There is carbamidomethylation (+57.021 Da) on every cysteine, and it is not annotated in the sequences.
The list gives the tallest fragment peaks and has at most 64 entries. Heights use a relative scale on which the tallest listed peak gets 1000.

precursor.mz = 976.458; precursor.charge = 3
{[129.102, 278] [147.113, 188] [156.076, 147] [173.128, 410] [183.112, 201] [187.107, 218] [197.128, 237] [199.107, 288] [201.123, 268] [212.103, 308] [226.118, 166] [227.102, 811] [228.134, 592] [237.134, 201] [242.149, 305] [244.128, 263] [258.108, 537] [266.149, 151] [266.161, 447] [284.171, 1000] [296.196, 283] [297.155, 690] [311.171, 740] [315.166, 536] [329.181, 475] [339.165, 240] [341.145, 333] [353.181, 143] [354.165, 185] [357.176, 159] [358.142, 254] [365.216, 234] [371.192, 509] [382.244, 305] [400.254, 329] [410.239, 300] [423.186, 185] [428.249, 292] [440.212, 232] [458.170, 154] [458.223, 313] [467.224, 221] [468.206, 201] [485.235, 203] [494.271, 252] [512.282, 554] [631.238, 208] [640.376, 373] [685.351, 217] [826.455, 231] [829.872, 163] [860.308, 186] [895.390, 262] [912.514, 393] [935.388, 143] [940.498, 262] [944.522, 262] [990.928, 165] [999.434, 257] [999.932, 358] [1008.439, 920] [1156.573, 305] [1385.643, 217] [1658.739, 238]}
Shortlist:
1. AGVSLQELNPEMGTDNDSENWKEVHK, 99%
Intensity explained: 82% | Protein match: L-lactate dehydrogenase B chain (LDHB, P07195) | Position in protein: 208-233 | Residues the ladder does not order: A1-V3, Q6-E7, L8-N9, P10-E11, G13-D15, N16-D17, S18-E19, E23-V24
Peak identities:
- y(1), 147.11
- y(2), 284.17
- y(4), 512.28
- y(5), 640.38
- y(6), 826.46
- y(7), 940.50
- y(9), 1156.57
- y(11), 1385.64
- y(14), 1658.74
- y(14)++, 829.87
- y(15)++, 895.39
- y(17)++, 1008.44
- b(3), 228.13
- b(4), 315.17
- b(5), 428.25
- b(7), 685.35
- y(1)-H2O, 129.10
- y(2)-H2O, 266.16
- y(4)-H2O, 494.27
- y(17)-H2O++, 999.43
- y(17)-NH3++, 999.93
- b(4)-H2O, 297.16
- b(5)-H2O, 410.24
- a(5), 400.25
- internal-SL-CO, 173.13
- internal-SL-H2O, 183.11
- internal-VS, 187.11
- internal-PE-CO, 199.11
- internal-SL, 201.12
- internal-NP, 212.10
- internal-GVS-H2O, 226.12
- internal-PE, 227.10
- internal-VH, 237.13
- internal-LQ, 242.15
- internal-GVS, 244.13
- internal-QE, 258.11
- internal-SLQ-H2O, 311.17
- internal-SLQ, 329.18
- internal-ELN-H2O, 339.17
- internal-NPE, 341.15
- internal-LQE-H2O, 353.18
- internal-ELN, 357.18
- internal-PEM, 358.14
- internal-LQE, 371.19
- internal-SLQE, 458.22
- internal-QELN, 485.24
- internal-PEMGTD, 631.24

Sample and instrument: In terms of species, the sample is from Homo sapiens. Experimental condition: clinical group: histologically normal; time: fetal; material: liver; extract: basic reversed-phase peptide fractionation; method: basic reversed-phase fractionation, LTQ Orbitrap Elite; fraction: 25. The fragments were produced by HCD.